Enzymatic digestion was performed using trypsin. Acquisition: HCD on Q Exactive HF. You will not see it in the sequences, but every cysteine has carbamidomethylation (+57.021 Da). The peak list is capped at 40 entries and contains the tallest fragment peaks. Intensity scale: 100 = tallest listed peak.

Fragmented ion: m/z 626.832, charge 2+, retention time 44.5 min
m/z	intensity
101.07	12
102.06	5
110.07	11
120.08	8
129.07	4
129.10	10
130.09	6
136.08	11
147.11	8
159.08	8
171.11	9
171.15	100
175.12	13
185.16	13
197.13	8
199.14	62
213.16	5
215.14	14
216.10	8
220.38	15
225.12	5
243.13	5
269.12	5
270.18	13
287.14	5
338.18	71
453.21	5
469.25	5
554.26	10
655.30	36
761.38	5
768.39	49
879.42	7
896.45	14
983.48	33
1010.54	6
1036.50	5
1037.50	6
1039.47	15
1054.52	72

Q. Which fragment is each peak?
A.
- 175.12: y1 +R
- 338.18: y2 +Y
- 453.21: y3 +D
- 554.26: y4 +T
- 655.30: y5 +T
- 768.39: y6 +L
- 896.45: y7 +Q
- 983.48: y8 +S
- 1054.52: y9 +A
- 199.14: b2 +VV
- 270.18: b3 +A
- 879.42: y7-NH3
- 1036.50: y9-H2O
- 1037.50: y9-NH3
- 171.15: a2
- 159.08: internal AS
- 171.11: internal VA
- 197.13: internal LT-H2O
- 215.14: internal LT
- 216.10: internal SQ
- 269.12: internal ASQ-H2O
- 287.14: internal ASQ
- 101.07: Q immonium
- 136.08: Y immonium

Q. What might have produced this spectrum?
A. VVASQLTTDYR
ID confidence: 0.99

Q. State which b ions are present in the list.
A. b2 and b3.

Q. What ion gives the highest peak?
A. Identity of m/z 171.15: a2 - the first 2 residues (VV), charge 1+, minus CO.

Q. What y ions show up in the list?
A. y1, y2, y3, y4, y5, y6, y7, y8 and y9.